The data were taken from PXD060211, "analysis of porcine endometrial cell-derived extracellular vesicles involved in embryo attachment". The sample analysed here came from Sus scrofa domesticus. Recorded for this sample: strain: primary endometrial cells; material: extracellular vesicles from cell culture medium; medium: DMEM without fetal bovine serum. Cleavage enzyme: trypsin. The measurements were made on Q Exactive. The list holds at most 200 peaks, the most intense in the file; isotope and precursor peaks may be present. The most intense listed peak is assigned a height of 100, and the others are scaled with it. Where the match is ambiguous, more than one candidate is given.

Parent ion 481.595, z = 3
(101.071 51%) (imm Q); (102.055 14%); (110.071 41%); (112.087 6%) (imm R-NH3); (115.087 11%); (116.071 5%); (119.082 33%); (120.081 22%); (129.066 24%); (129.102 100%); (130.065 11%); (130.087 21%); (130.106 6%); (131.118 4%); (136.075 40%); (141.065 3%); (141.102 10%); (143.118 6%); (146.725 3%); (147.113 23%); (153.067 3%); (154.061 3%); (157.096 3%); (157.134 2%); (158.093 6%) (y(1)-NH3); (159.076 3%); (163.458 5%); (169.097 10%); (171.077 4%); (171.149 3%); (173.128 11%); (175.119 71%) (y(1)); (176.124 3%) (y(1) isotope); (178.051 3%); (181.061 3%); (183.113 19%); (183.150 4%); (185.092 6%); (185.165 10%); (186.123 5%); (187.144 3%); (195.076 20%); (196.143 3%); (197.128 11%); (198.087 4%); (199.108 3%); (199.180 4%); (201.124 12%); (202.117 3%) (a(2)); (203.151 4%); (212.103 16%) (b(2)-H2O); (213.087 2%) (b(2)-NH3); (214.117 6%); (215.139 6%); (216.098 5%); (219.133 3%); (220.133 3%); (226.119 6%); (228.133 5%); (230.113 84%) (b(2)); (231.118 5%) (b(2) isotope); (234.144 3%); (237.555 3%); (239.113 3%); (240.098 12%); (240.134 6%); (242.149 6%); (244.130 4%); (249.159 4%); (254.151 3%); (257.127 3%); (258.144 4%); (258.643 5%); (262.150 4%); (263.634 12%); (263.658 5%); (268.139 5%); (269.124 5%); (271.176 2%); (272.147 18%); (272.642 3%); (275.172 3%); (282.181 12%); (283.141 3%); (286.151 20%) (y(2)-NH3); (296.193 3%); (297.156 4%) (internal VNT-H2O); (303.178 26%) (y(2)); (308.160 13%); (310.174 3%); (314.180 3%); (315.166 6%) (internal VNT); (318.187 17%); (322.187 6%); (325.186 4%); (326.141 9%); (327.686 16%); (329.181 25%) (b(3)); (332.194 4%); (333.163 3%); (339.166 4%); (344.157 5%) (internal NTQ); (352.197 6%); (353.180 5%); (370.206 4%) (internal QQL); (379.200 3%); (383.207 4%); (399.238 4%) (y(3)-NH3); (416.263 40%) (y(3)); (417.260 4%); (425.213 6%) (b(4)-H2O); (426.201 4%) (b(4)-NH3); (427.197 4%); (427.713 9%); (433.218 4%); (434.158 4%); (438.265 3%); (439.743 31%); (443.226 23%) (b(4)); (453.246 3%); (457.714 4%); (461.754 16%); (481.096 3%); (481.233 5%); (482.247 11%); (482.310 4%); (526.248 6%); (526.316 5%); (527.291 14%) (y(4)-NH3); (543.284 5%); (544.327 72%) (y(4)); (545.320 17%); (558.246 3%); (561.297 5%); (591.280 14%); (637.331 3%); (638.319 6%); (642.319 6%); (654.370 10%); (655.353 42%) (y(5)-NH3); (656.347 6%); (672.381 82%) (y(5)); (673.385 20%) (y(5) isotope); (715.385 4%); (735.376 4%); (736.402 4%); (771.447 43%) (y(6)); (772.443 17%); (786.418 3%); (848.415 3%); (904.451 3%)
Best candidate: TQVNTQVQQLQR
Confidence: confident
Formula: C59H103N21O21 | Monoisotopic mass: 1441.7637 Da | Share of listed intensity explained: 40% | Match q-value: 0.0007 | Neutral mass: 1441.763 Da